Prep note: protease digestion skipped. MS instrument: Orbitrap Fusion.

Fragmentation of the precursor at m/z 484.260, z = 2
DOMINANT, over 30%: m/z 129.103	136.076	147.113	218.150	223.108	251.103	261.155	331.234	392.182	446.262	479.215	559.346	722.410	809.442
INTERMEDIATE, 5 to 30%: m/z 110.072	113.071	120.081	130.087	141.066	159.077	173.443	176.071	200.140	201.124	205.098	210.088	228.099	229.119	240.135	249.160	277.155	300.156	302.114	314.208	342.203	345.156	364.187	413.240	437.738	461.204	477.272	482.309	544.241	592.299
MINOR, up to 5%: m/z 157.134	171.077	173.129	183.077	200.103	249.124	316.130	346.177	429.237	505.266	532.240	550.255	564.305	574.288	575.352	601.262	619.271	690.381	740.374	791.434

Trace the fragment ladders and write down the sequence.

Precursor record: m/z 484.260 | charge 2+ | neutral mass 966.505 Da.

y-ion ladder, read starting at the C-terminus, from H2O plus a proton (19.018):
y1 147.113: +128.095 = K
y2 218.150: +71.037 = A
y3 331.234: +113.084 = L/I
y4 446.262: +115.028 = D
y5 559.346: +113.084 = L/I
y6 722.410: +163.064 = Y
y7 809.442: +87.032 = S
From the last y ion up to MH+: 158.07 = a gap, perhaps A + S, or G + T

Result: {158.07}SYLDLAK, incomplete where a mass is shown. Each L may be isoleucine.

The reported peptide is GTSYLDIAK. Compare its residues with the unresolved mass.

The gap of 158.07 is GT, calculated 158.069.
The whole peptide comes to 966.502 Da, against 966.505 measured.

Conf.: 99%
Assigned peaks:
- 559.35: y5
- 223.11: internal-SY-CO
- 809.44: y7
- 218.15: y2
- 446.26: y4
- 722.41: y6
- 479.22: internal-SYLD
- 129.10: y1-H2O
- 392.18: internal-YLD
- 251.10: internal-SY
- 147.11: y1
- 136.08: imm Y
- 331.23: y3
- 159.08: b2
- 229.12: internal-LD
- 141.07: b2-H2O
- 201.12: y2-NH3
- 130.09: y1-NH3
- 228.10: b3-H2O
- 342.20: internal-LDI
- 364.19: internal-SYL
- 249.16: internal-YL-CO
- 314.21: y3-NH3
- 277.16: internal-YL
- 200.14: y2-H2O
- 413.24: internal-LDIA
- 300.16: internal-DIA
- 791.43: y7-H2O
- 346.18: internal-SYL-H2O
- 619.27: b6-H2O
- 429.24: y4-NH3
- 505.27: internal-YLDI